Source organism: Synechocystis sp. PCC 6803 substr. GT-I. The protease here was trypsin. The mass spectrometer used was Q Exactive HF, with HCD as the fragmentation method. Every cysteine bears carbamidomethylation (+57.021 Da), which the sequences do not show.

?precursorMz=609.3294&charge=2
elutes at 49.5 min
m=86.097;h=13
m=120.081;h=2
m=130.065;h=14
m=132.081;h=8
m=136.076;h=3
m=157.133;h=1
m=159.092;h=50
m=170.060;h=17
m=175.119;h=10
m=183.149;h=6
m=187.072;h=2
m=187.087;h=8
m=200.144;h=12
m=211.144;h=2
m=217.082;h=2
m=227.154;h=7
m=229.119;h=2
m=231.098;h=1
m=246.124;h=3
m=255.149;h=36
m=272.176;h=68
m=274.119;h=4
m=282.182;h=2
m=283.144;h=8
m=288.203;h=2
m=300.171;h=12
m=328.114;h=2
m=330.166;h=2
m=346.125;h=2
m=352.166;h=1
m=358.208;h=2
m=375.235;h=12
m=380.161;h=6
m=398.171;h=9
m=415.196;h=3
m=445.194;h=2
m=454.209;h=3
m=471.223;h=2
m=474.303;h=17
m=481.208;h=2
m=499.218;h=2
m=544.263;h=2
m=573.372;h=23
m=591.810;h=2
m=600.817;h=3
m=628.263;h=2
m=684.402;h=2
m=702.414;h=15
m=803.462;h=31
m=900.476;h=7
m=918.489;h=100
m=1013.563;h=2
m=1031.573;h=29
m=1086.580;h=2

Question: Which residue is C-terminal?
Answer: Arginine, i.e. R.

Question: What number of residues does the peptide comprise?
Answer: The peptide has 10 residues.

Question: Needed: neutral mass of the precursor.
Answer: Using (m/z − 1.00728) × 2, the mass is 1216.644 Da.

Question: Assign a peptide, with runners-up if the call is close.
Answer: WLDTEVVSLR
Estimated probability: 99%
Also possible: -

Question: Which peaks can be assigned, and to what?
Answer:
918.489 y8
272.176 a2
159.092 immonium W
803.462 y7
1031.573 y9
573.372 y5
474.303 y4
702.414 y6
86.097 immonium L/I
375.235 y3
300.171 b2
175.119 y1
900.476 y8-H2O
415.196 b3
600.817 prec-NH3++
229.119 LD internal
445.194 DTEV internal
1013.563 y9-H2O
684.402 y6-H2O
288.203 y2
346.125 DTE internal
330.166 LDT internal
358.208 y3-NH3
217.082 DT internal
328.114 DTE-H2O internal
231.098 TE internal

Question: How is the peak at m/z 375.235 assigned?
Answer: mz=375.235; ion=y3; description=the last 3 residues (SLR), charge 1+

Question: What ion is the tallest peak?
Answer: The peak at m/z 918.489 comes from y8, that is, the last 8 residues (DTEVVSLR), charge 1+.